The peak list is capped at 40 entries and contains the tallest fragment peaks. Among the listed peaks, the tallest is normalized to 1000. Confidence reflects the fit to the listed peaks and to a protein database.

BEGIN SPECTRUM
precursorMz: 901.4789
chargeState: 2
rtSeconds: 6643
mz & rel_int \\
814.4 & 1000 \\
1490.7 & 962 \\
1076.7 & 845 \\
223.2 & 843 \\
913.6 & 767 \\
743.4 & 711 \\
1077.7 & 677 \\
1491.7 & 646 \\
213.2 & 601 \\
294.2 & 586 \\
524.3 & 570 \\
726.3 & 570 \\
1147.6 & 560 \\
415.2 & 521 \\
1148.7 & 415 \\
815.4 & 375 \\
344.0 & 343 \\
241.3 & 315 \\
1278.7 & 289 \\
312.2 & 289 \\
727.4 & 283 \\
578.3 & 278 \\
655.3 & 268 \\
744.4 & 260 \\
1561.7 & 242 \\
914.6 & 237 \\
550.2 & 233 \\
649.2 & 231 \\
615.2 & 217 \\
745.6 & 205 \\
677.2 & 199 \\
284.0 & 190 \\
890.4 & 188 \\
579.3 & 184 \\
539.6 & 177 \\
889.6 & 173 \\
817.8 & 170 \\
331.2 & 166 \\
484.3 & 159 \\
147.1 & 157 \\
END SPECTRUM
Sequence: [Delta:H(2)C(2)]-ITAPDMAYVAGAANVAIK
Certainty: good, 85%
Alternatives: something else (speculative, 15%)
Calculated mass: 1800.9444 Da
Error: -0.6 ppm
Bond coverage: 11 of 17
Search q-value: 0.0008
Order not fixed by the main ion series: I1-T2, P4-D5, G11-A12, A13-V15, A16-I17
Peak labels:
- 147.1: y1
- 213.2: a2
- 223.2: b2-H2O
- 241.3: b2
- 284.0: a3
- 294.2: b3-H2O
- 312.2: b3
- 331.2: y3
- 524.3: b5
- 615.2: y6
- 655.3: b6
- 726.3: b7
- 727.4: b7 isotope
- 743.4: y8
- 744.4: y8 isotope
- 814.4: y9
- 815.4: y9 isotope
- 889.6: b8
- 913.6: y10
- 914.6: y10 isotope
- 1076.7: y11
- 1077.7: y11 isotope
- 1147.6: y12
- 1148.7: y12 isotope
- 1278.7: y13
- 1490.7: y15
- 1491.7: y15 isotope
- 1561.7: y16

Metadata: The origin of the sample is Danio rerio. Sample details: material: extracellular vesicles. The sample was digested using trypsin. How were the spectra acquired? On LTQ Orbitrap, using HCD. Fragment tolerance: 0.5 m/z.